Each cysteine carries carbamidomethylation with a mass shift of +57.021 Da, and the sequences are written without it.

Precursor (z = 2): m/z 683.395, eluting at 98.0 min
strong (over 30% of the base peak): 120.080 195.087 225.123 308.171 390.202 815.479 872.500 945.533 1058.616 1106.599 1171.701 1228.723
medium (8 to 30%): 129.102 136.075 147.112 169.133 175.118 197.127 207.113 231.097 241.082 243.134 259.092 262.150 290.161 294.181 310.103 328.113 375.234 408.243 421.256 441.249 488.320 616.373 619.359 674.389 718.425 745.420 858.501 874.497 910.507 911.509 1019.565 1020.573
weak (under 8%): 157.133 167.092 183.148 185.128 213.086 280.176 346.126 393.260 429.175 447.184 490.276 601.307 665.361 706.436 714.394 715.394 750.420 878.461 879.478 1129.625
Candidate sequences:
  HGILSIEQLISR - almost certain
Molecular formula: C60H104N18O18 | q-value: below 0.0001 | Species: Homo sapiens | Precursor neutral mass: 1364.775 Da
Matched peaks: 167.092 [a2+], 175.118 [y1+], 195.087 [b2+], 225.123 [internal IE-H2O], 243.134 [internal IE], 262.150 [y2+], 280.176 [a3+], 290.161 [b3-H2O+], 308.171 [b3+], 375.234 [y3+], 393.260 [a4+], 421.256 [b4+], 488.320 [y4+], 490.276 [b5-H2O+], 616.373 [y5+], 674.389 [p-H2O++], 745.420 [y6+], 750.420 [b7+], 858.501 [y7+], 945.533 [y8+], 1058.616 [y9+], 1171.701 [y10+], 1228.723 [y11+]

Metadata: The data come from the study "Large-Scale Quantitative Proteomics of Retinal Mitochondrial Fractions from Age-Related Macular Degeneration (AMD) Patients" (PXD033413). Sampled organism(s): Homo sapiens. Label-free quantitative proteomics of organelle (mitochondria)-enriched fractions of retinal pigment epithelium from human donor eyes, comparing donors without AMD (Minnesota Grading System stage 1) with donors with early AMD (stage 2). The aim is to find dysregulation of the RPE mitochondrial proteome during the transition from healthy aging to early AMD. The sample: material: retinal pigment epithelium, organelle-enriched fraction; clinical group: early AMD (Minnesota Grading System stage 2). Proteins were subjected to digestion with trypsin. Tandem mass spectra were obtained on Orbitrap Fusion Lumos.